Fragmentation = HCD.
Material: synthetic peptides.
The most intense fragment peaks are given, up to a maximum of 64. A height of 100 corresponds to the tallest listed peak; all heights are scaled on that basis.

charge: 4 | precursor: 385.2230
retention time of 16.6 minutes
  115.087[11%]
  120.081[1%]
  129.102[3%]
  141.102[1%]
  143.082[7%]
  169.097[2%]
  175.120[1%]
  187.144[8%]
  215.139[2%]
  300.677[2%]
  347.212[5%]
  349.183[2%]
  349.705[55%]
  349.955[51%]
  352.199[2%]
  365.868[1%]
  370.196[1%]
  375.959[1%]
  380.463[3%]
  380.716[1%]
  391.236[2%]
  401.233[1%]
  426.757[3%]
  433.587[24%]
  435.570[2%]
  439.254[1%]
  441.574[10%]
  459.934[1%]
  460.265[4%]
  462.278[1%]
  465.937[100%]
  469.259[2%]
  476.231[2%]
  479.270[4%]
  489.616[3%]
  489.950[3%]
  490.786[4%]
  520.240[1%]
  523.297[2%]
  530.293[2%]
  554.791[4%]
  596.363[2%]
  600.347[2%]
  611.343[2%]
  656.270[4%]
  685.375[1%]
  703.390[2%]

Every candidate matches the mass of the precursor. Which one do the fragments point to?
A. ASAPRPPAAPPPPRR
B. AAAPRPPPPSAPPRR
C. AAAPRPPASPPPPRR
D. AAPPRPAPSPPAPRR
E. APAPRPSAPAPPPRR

The peptide is AAPPRPAPSPPAPRR (D). Tally of matched b and y ions: 2 for A, 6 for B, 5 for C, 10 for D and 7 for E.

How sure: 0.99
Ions assigned:
115.087: a2
141.102: int. AP-CO
143.082: b2
169.097: int. AP
175.120: y1
347.212: y6^2
349.705: y13^4
349.955: y13^4 isotope
401.233: y11^3
433.587: y12^3
439.254: y8^2
465.937: y13^3
489.616: y14^3
489.950: y14^3 isotope
523.297: y10^2
596.363: y5